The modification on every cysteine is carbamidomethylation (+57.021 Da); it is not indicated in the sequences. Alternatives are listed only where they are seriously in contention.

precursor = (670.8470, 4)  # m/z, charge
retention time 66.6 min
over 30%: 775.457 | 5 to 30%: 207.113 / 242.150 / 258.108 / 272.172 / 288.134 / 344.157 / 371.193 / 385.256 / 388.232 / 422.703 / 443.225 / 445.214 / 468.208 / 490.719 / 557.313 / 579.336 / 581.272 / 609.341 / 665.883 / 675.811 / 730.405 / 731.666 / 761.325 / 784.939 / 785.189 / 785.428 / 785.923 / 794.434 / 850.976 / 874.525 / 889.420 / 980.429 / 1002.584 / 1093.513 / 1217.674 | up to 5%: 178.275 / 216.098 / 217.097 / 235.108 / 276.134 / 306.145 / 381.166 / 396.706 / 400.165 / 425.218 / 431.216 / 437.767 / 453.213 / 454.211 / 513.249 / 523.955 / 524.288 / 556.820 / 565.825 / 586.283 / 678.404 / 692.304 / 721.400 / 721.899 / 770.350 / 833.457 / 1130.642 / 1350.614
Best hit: FSAFQE[Dehydrated]CKIQELSQQVPVGHIPR
Probability correct: 85%
Molecular formula: C120H186N34O34S
Theoretical neutral mass: 2679.3591 Da
Precursor mass error: -0.1 ppm
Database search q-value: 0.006
Measured neutral mass: 2679.359 Da
Fragment assignments: a2 at 207.113, internal SQ at 216.098, b2-18 at 217.097, b2 at 235.108, internal IQ at 242.150, internal QE at 258.108, y2 at 272.172, internal FQ at 276.134, b3-18 at 288.134, b3 at 306.145, internal SQQ at 344.157, internal IQE at 371.193, y3 at 385.256, y7^2 at 388.232, internal E[Dehydrated]CK at 400.165, a4 at 425.218, y8^2 at 437.767, internal SQQV at 443.225, b4 at 453.213, b8^2 at 490.719, internal E[Dehydrated]CKI at 513.249, y10-17^2 at 557.313, y10^2 at 565.825, y5 at 579.336, b5 at 581.272, y11^2 at 609.341, y12^2 at 665.883, b11^2 at 675.811, y6 at 678.404, b6 at 692.304, y13-18^2 at 721.400, y13-18^2 13C at 721.899, y13^2 at 730.405, y7 at 775.457, y14-18^2 at 785.428, y14-17^2 at 785.923, y14^2 at 794.434, y15^2 at 850.976, y8 at 874.525, b8 at 980.429, y9 at 1002.584, b9 at 1093.513, y10 at 1130.642, y11 at 1217.674, b11 at 1350.614

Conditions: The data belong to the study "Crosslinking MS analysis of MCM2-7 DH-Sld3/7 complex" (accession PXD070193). Derived from Saccharomyces cerevisiae. Sample details: run type: fraction series; material: purified MCM2-7 double hexamer-Sld3/Sld7 protein complex; treatment: BS3 crosslinking; dose: 5 mM BS3; extract: tryptic peptides, size exclusion enriched crosslinked peptides; fraction: SEC fraction 8. The enzyme used for digestion was trypsin. Spectra from Orbitrap Fusion Lumos.